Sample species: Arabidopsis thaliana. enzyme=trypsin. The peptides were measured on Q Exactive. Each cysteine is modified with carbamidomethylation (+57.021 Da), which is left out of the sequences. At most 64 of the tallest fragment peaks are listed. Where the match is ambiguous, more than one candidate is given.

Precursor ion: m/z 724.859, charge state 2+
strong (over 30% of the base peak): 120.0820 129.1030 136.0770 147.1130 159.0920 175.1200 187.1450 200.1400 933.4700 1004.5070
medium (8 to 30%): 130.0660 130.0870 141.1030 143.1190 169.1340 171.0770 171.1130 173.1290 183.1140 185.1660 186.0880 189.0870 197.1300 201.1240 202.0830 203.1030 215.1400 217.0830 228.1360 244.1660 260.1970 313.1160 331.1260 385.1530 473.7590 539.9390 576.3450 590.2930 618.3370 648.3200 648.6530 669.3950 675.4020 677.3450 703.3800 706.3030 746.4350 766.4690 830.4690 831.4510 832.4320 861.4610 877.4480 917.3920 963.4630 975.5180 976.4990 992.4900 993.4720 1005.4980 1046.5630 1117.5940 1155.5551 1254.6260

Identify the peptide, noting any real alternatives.
1. DTWANDAVSQTIK [almost certain]

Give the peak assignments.
147.1130: y1; 260.1970: y2; 576.3450: y5; 675.4020: y6; 746.4350: y7; 861.4610: y8; 975.5180: y9; 1046.5630: y10; 217.0830: b2; 129.1030: y1-H2O; 130.0870: y1-NH3; 385.1530: b3-H2O; 189.0870: a2; 159.0920: immonium W

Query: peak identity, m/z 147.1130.
Peak at m/z 147.1130, assigned y1: the last residue (K), charge 1+.

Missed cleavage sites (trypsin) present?
It has none.

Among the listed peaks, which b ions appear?
b2.